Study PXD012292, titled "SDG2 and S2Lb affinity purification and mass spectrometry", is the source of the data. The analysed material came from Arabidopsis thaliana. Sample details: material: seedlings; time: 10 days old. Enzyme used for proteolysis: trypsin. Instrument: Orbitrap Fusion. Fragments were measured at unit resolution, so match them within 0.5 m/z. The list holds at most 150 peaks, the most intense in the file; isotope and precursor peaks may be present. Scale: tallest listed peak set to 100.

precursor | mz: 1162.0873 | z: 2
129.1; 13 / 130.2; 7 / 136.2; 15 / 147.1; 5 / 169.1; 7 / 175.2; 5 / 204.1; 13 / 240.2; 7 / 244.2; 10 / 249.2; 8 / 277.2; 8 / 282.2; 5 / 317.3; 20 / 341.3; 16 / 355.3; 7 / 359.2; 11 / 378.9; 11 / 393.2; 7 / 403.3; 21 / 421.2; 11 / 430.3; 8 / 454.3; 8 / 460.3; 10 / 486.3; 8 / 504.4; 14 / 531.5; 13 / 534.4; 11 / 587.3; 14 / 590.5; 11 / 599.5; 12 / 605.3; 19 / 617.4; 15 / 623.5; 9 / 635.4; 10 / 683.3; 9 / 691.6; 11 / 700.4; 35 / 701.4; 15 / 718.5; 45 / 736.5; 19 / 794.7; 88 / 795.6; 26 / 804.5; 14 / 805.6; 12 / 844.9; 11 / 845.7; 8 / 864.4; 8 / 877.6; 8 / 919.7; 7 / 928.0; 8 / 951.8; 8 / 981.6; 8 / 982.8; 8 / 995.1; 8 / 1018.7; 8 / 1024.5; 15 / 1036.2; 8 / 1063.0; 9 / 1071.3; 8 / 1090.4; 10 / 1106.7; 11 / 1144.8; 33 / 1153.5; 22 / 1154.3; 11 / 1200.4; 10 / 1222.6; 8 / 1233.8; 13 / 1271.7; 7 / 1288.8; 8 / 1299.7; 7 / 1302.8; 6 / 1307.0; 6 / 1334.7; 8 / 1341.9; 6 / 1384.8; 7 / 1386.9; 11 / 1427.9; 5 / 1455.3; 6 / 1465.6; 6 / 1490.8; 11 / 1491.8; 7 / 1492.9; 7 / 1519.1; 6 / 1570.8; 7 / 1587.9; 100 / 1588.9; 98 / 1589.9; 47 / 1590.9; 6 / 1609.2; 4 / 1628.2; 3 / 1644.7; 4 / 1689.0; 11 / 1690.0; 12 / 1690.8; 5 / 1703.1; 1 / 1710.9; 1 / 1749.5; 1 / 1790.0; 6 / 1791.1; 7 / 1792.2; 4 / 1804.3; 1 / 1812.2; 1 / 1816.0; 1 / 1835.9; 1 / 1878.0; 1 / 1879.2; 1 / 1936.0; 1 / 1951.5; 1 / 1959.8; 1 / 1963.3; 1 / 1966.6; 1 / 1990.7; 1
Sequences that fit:
1. YIGSLTTPPC(+57.02)SENVSWTILGK [0.99]
Mods: carbamidomethylation on C10 | Molecular formula: C104H163N25O33S | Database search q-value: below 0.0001 | Precursor neutral mass: 2322.160 Da
Explained peaks:
m/z 147.1: y1+
m/z 204.1: y2+
m/z 317.3: y3+
m/z 430.3: y4+
m/z 531.5: y5+
m/z 804.5: y7+
m/z 1233.8: y11+
m/z 1490.8: y13+
m/z 1587.9: y14+
m/z 794.7: y14++
m/z 1689.0: y15+
m/z 1790.0: y16+
m/z 277.2: b2+
m/z 421.2: b4+
m/z 534.4: b5+
m/z 635.4: b6+
m/z 736.5: b7+
m/z 129.1: y1-H2O+
m/z 700.4: y6-NH3+
m/z 1570.8: y14-NH3+
m/z 403.3: b4-H2O+
m/z 617.4: b6-H2O+
m/z 718.5: b7-H2O+
m/z 249.2: a2+
m/z 393.2: a4+
m/z 701.4: y6-NH3+ isotope
m/z 1588.9: y14+ isotope
m/z 1690.0: y15+ isotope
m/z 1791.1: y16+ isotope